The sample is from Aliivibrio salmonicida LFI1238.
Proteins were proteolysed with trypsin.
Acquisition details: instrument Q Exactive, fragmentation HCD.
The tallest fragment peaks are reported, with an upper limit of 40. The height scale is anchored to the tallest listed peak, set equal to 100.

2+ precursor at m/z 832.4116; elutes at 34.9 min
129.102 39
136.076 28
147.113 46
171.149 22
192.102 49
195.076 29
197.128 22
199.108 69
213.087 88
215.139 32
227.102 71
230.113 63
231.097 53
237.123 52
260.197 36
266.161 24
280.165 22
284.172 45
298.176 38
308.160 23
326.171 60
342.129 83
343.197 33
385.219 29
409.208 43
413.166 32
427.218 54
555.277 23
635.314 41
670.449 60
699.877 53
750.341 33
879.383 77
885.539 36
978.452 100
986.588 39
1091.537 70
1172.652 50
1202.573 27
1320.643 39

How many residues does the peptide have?
Peptide length = 14 residues.

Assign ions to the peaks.
y1-18	129.102
immonium Y	136.076
y1	147.113
int. TI-18	197.128
b2-18	213.087
int. TI	215.139
int. TQ	230.113
b2	231.097
y2-18	266.161
y2	284.172
b3-18	326.171
int. ITQ	343.197
y3	385.219
b4-18	427.218
b5-18	555.277
y5	635.314
y6	750.341
y7	879.383
y8	978.452
y9	1091.537
y10-17	1202.573
y11	1320.643

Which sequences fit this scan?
{"ETITQLVEDSYTHK": "99%"}
Likely also present: YTPEDATTNPSLILK [z=2] - y2 260.197, y6 670.449, y8 885.539, y9 986.588, y11 1172.652